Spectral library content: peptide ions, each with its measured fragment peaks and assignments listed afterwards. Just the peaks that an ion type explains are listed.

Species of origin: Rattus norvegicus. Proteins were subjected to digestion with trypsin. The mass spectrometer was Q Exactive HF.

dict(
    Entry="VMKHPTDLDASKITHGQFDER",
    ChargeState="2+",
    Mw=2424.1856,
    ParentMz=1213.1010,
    ions=[(1929.933, 999, "y17"), (478.258, 950, "b4-H2O"), (304.161, 613, "y2"), (1388.685, 423, "y12"), (965.473, 405, "y17 2+"), (1033.996, 332, "y18 2+"), (1204.592, 325, "prec-NH3 2+"), (989.445, 275, "y8"), (496.268, 247, "b4"), (1037.496, 247, "b9"), (1616.805, 235, "y14"), (1204.103, 200, "prec-H2O 2+"), (175.119, 195, "y1"), (809.399, 195, "b7"), (751.335, 184, "y6"), (1503.698, 143, "y13"), (1024.987, 139, "y18-H2O 2+"), (2122.015, 138, "b19"), (888.389, 130, "y7"), (1317.639, 119, "y11"), (1098.039, 114, "y19 2+"), (1102.518, 113, "y9"), (235.118, 109, "HP internal"), (922.476, 106, "b8"), (1911.887, 104, "y17-H2O"), (1195.584, 87, "b11"), (359.208, 76, "b3"), (1832.869, 75, "y16"), (1230.621, 68, "y10"), (451.190, 68, "HPTD internal"), (1731.838, 67, "y15"), (1436.731, 63, "b13"), (468.275, 62, "a4"), (1418.732, 60, "b13-H2O"), (916.933, 49, "y16 2+"), (419.191, 46, "y3")]
)
Confidence in the match: 0.99

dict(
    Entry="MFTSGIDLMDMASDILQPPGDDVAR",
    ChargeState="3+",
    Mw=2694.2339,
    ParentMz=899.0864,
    ions=[(826.404, 999, "y8"), (413.706, 374, "y8 2+"), (729.352, 216, "y7"), (937.438, 144, "y9-NH3"), (365.179, 122, "y7 2+"), (1111.473, 113, "b10"), (1067.546, 106, "y10"), (954.462, 103, "y9"), (460.251, 90, "y4"), (808.396, 73, "y8-H2O"), (201.123, 72, "ID-CO internal"), (345.224, 71, "y3"), (632.298, 68, "y6"), (1515.625, 66, "b14"), (251.121, 64, "a2"), (865.411, 54, "b8"), (242.149, 50, "LQ internal"), (1164.594, 49, "y11-NH3 iso1"), (637.299, 47, "b6"), (279.116, 43, "b2"), (936.451, 43, "y9-H2O"), (847.404, 41, "b8-H2O"), (1163.593, 40, "y11-NH3"), (468.729, 39, "y9-H2O 2+"), (752.327, 39, "b7"), (227.176, 35, "IL internal"), (199.180, 31, "IL-CO internal"), (996.445, 31, "b9"), (1242.521, 31, "b11"), (229.118, 29, "ID internal"), (619.288, 29, "b6-H2O"), (475.183, 27, "DLMD internal"), (342.201, 25, "IDL internal"), (380.161, 24, "b3"), (247.074, 24, "MD internal")]
)
Confidence in the match: 0.99

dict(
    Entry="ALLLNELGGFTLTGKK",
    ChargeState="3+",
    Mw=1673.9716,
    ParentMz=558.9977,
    ions=[(157.133, 999, "a2"), (908.517, 782, "y9"), (185.128, 626, "b2"), (120.081, 403, "imm. F"), (199.180, 371, "LL-CO internal"), (1021.600, 336, "y10"), (357.175, 309, "LNE internal"), (244.092, 296, "NE internal"), (129.102, 245, "y1-H2O"), (221.128, 240, "FT-CO internal"), (228.134, 209, "LN internal"), (227.174, 190, "LL internal"), (433.276, 179, "y4"), (298.212, 178, "b3"), (632.845, 160, "y12 2+"), (200.139, 154, "LN-CO internal"), (851.497, 148, "y8"), (647.410, 137, "y6"), (689.385, 137, "y13 2+"), (750.444, 135, "b7-NH3"), (1150.647, 132, "y11"), (216.097, 129, "NE-CO internal"), (1264.681, 118, "y12"), (249.123, 117, "FT internal"), (147.112, 117, "y1"), (332.230, 116, "y3"), (341.217, 102, "LLN internal"), (566.819, 93, "y11-H2O 2+"), (546.358, 85, "y5"), (454.764, 83, "y9 2+"), (226.081, 82, "NE-H2O internal"), (470.261, 81, "LLNE internal"), (745.933, 71, "y14 2+"), (130.086, 69, "y1-NH3")]
)
Confidence in the match: 0.99